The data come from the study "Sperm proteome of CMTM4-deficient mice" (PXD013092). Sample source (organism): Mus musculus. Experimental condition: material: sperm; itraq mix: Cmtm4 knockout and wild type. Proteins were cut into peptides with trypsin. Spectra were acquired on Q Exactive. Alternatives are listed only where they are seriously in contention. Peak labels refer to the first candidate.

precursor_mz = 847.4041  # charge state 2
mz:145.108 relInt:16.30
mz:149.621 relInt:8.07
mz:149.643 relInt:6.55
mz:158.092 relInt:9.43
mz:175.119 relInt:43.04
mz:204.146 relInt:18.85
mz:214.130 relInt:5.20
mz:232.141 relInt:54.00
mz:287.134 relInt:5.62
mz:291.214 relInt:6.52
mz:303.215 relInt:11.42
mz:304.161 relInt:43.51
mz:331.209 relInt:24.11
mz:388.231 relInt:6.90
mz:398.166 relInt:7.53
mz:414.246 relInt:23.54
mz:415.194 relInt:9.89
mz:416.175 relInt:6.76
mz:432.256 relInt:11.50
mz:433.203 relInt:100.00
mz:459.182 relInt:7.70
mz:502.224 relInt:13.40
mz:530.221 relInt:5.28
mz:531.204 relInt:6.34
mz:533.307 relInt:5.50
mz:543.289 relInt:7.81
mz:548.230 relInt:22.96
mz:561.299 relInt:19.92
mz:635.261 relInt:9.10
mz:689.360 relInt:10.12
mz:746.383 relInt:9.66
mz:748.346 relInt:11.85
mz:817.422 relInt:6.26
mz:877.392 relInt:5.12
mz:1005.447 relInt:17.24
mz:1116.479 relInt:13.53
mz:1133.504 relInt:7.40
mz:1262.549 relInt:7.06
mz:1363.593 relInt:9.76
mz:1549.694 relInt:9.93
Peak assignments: y1 = 175.12; y2 = 304.16; y3 = 433.20; y4 = 548.23; y5 = 635.26; y6 = 748.35; y7 = 877.39; y9 = 1005.45; y10 = 1133.50; y11 = 1262.55; y12 = 1363.59; b1 = 232.14; b2 = 331.21; b3 = 432.26; b4 = 561.30; b5 = 689.36; b6 = 746.38; b7 = 817.42; y1-NH3 = 158.09; y2-NH3 = 287.13; y3-H2O = 415.19; y3-NH3 = 416.18; y4-H2O = 530.22; y4-NH3 = 531.20; y10-NH3 = 1116.48; b3-H2O = 414.25; b4-H2O = 543.29; a1 = 204.15; a2 = 303.22; a4 = 533.31; intact tag = 145.11
Sequence: (+144.10)-SVTEQGAELSN(+0.98)EER 99%
Modified residues: an iTRAQ 4-plex tag on the N-terminus and deamidation on N11 | Calculated monoisotopic mass: 1692.7924 Da | Error: +0.7 ppm | Precursor neutral mass: 1692.794 Da